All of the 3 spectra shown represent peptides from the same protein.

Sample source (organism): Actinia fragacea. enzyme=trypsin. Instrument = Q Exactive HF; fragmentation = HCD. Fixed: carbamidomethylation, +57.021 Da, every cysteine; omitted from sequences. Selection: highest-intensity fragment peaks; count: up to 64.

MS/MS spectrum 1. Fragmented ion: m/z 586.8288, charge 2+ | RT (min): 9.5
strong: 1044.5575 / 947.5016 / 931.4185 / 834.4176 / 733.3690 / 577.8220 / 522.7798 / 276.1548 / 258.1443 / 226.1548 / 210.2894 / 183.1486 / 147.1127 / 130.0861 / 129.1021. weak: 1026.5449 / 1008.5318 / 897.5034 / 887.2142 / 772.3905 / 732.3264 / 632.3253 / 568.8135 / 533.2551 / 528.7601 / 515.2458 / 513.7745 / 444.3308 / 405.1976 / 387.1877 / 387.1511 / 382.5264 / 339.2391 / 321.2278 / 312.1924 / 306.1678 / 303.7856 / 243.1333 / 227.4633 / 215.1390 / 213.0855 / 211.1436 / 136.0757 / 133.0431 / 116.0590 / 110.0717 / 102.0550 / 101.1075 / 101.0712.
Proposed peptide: KPLTTVQEEK (near certain, 99%)
Assignments:
101.0712: Imm-Q
101.1075: a1
102.0550: Imm-E
129.1021: y1-H2O
130.0861: y1-NH3
147.1127: y1
183.1486: int PL-CO
211.1436: int PL
215.1390: int LT
226.1548: b2
258.1443: y2-H2O
276.1548: y2
312.1924: b6-NH3++
321.2278: b3-H2O
339.2391: b3
387.1511: int QEE
387.1877: y3-H2O
405.1976: y3
513.7745: b9++
515.2458: y4-H2O
522.7798: y9++
533.2551: y4
577.8220: precursor-H2O++
632.3253: y5
733.3690: y6
834.4176: y7
897.5034: b8
947.5016: y8
1008.5318: b9-H2O
1026.5449: b9
1044.5575: y9

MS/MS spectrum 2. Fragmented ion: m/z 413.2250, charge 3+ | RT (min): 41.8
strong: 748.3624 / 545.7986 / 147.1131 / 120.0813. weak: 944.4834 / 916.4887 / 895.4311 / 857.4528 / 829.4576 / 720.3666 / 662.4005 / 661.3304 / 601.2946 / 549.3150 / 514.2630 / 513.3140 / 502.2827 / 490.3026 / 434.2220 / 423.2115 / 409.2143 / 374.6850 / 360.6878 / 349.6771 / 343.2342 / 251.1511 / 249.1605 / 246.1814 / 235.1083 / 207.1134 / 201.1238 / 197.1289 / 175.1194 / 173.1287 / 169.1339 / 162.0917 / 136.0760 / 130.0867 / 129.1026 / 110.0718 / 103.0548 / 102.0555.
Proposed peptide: FSIREDFPVK (near certain, 99%)
Assignments:
102.0555: Imm-E
120.0813: Imm-F
129.1026: y1-H2O
130.0867: y1-NH3
147.1131: y1
169.1339: int PV-CO
173.1287: int SI-CO
197.1289: int PV
201.1238: int SI
207.1134: a2
235.1083: b2
246.1814: y2
343.2342: y3
374.6850: b6++
490.3026: y4
502.2827: y8++
514.2630: int IRED
545.7986: y9++
720.3666: a6
748.3624: b6
895.4311: b7

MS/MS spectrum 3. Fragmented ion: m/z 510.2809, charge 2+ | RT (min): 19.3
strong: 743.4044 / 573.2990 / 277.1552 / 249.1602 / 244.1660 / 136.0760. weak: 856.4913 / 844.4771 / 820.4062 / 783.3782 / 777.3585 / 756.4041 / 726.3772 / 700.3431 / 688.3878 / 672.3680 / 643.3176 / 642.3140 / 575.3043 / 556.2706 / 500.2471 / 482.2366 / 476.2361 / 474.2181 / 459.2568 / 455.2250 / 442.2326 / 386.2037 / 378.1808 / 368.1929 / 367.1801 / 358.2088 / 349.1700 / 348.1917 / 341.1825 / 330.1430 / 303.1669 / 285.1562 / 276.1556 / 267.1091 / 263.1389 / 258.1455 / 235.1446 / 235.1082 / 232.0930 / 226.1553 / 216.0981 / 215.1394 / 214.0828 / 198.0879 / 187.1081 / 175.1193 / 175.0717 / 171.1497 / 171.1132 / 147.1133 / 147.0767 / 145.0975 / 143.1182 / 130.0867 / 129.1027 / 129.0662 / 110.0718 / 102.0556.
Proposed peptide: YIAVNTNPK (near certain, 99%)
Assignments:
129.1027: y1-H2O
130.0867: y1-NH3
136.0760: Imm-Y
143.1182: int AV-CO
147.1133: y1
171.1132: int AV
198.0879: int NT-H2O
216.0981: int NT
226.1553: y2-H2O
244.1660: y2
249.1602: a2
277.1552: b2
285.1562: int AVN
330.1430: int NTN
341.1825: y3-NH3
348.1917: b3
358.2088: y3
386.2037: int AVNT
442.2326: y4-NH3
459.2568: y4
556.2706: y5-NH3
573.2990: y5
672.3680: y6
726.3772: y7-NH3
743.4044: y7
856.4913: y8

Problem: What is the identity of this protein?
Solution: Protocadherin-like protein (LOC116305383, A0A6P8IZC5, Actinia tenebrosa).